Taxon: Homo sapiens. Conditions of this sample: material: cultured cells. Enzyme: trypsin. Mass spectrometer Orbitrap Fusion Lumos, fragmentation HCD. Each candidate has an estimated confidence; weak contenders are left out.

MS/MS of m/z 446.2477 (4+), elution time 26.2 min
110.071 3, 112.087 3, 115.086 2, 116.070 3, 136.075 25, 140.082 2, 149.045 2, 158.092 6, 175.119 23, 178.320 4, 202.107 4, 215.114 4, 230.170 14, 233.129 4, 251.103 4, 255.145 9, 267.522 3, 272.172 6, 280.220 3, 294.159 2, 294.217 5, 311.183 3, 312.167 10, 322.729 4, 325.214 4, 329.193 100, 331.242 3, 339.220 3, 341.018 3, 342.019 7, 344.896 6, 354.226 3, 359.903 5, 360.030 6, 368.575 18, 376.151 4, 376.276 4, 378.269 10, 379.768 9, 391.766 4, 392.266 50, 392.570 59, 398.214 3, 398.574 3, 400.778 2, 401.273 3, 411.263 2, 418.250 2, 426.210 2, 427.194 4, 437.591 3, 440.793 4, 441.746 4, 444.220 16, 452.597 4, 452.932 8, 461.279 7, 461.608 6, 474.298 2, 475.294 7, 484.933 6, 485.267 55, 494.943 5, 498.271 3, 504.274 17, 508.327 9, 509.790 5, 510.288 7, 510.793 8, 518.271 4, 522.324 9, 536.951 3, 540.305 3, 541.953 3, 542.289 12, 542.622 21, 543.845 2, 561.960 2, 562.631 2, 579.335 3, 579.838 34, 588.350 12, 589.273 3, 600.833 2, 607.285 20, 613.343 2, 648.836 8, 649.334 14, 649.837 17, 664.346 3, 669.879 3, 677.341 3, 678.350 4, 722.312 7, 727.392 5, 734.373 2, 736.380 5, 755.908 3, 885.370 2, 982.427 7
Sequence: [TMT6plex]-K[TMT6plex]GRPYDYN[Deamidated]GPR (near certain, 99%)
Mass error: -0.5 ppm
Explained intensity: 62%
Bond coverage: 10 of 10
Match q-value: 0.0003
Protein: Protein disulfide-isomerase A4 (PDIA4, P13667)
Neutral mass: 1780.962 Da
Residues whose order the peaks leave open: none
Identified fragments: 175.119 is y1; 272.172 is y2; 329.193 is y3; 444.220 is y4; 607.285 is y5; 722.312 is y6; 885.370 is y7; 982.427 is y8; 294.217 is b1(2+); 322.729 is b2(2+); 400.778 is b3(2+); 267.522 is b3(3+); 354.226 is b5(3+); 588.350 is b6(2+); 392.570 is b6(3+); 669.879 is b7(2+); 727.392 is b8(2+); 485.267 is b8(3+); 755.908 is b9(2+); 504.274 is b9(3+); 158.092 is y1-NH3; 255.145 is y2-NH3; 311.183 is y3-H2O; 312.167 is y3-NH3; 426.210 is y4-H2O; 427.194 is y4-NH3; 589.273 is y10-H2O(2+); 392.266 is b3-NH3(2+); 440.793 is b4-NH3(2+); 522.324 is b5-NH3(2+); 579.838 is b6-NH3(2+); 441.746 is p-H2O(4+); 376.151 is int. PYD; 112.087 is Imm-R-NH3; 136.075 is Imm-Y; 230.170 is cleaved tag